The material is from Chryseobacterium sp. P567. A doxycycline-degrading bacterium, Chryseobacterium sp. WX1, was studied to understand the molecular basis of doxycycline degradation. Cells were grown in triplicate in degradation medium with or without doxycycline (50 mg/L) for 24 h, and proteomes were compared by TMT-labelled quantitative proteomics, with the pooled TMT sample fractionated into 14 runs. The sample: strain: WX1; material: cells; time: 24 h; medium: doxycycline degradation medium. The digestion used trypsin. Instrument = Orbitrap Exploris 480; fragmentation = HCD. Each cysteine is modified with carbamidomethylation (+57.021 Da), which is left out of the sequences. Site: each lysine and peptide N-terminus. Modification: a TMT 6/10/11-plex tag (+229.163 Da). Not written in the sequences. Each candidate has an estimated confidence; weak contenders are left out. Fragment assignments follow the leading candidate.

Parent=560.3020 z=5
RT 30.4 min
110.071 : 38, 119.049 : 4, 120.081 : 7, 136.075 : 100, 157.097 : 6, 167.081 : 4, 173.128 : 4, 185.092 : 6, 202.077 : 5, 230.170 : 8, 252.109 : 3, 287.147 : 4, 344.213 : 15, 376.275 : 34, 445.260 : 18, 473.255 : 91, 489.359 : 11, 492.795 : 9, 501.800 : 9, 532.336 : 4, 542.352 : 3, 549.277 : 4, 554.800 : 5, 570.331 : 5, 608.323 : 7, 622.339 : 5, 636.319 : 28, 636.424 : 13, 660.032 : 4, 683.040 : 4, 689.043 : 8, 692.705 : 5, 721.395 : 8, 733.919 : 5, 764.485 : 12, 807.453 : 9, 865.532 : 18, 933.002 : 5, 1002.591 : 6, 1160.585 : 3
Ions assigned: 110.071 = imm. H; 120.081 = imm. F; 136.075 = imm. Y; 157.097 = int. PS-CO; 167.081 = int. PS-H2O; 185.092 = int. PS; 230.170 = whole tag; 252.109 = int. GGH; 344.213 = b1; 376.275 = y1; 445.260 = a2; 473.255 = b2; 489.359 = y2; 492.795 = y6-H2O++; 501.800 = y6++; 549.277 = int. PSLGGH; 570.331 = y7++; 608.323 = a3; 622.339 = y14+++; 636.319 = b3; 636.424 = y3; 660.032 = y15+++; 689.043 = y16+++; 721.395 = y17+++; 733.919 = y10++; 764.485 = y4; 807.453 = y11++; 865.532 = y5; 933.002 = y14++; 1002.591 = y6
Proposed sequence: NEYPSLGGHFEVVHHTQFLK, near certain, 99%
Chemical formula: C124[13C]8H195N31[15N]2O34; Calculated monoisotopic mass: 2796.4753 Da; Precursor error: -0.6 ppm; Intensity explained: 92%; Bonds covered: 15 of 19; Observed mass: 2796.474 Da; Order taken from the database: G7-H9, E11-V13